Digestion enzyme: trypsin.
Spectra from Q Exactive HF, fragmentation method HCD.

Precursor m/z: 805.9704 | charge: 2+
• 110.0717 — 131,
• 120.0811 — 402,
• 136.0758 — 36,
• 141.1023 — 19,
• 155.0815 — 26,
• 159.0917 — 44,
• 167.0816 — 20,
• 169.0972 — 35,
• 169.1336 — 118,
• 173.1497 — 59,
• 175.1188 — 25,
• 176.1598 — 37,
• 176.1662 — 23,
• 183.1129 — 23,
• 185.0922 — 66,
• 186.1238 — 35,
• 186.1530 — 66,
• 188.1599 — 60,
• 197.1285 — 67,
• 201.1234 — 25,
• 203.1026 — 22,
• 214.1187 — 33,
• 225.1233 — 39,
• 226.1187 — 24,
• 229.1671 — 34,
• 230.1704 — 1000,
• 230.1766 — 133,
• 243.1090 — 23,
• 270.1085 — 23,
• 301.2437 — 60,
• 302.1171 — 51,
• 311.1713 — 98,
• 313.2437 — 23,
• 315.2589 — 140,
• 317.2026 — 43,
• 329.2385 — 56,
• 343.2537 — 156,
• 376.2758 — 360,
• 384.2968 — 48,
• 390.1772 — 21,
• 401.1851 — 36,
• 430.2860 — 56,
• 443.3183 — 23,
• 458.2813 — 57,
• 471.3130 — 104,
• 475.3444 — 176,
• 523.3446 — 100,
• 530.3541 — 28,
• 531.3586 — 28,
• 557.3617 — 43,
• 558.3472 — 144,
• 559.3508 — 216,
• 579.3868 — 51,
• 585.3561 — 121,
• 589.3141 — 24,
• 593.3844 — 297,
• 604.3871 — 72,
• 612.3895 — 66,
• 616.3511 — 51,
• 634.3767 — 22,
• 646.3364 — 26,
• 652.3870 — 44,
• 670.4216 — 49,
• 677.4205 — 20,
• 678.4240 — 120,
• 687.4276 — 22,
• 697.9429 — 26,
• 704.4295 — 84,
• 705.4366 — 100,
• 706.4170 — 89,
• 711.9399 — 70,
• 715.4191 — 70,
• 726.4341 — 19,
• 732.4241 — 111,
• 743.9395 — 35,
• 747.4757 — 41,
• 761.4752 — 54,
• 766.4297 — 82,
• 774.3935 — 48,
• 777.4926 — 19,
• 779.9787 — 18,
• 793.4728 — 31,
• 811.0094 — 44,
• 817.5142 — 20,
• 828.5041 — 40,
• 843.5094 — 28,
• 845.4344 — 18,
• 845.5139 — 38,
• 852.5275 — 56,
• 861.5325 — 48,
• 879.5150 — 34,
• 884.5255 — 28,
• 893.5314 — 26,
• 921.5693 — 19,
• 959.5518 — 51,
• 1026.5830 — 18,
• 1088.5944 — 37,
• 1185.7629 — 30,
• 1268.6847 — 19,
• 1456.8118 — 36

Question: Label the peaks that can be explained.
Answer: whole tag = 230.17 | immonium F = 120.08 | y1 = 376.28 | b1 = 343.25 | a1 = 315.26 | b3 = 585.36 | b4 = 732.42 | b2 = 471.31 | y2 = 523.34 | a4 = 704.43 | y4 = 766.43 | b6 = 959.55 | y3 = 652.39 | a3 = 557.36 | b5 = 845.51 | b7 = 1088.59 | y5 = 879.52 | a2 = 443.32 | y3-H2O = 634.38 | QNF internal = 390.18 | a5 = 817.51 | y8 = 1268.68 | y6 = 1026.58

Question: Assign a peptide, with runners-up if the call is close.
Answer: [+229.1629]-IQNFLNEFK[+229.1629], 99%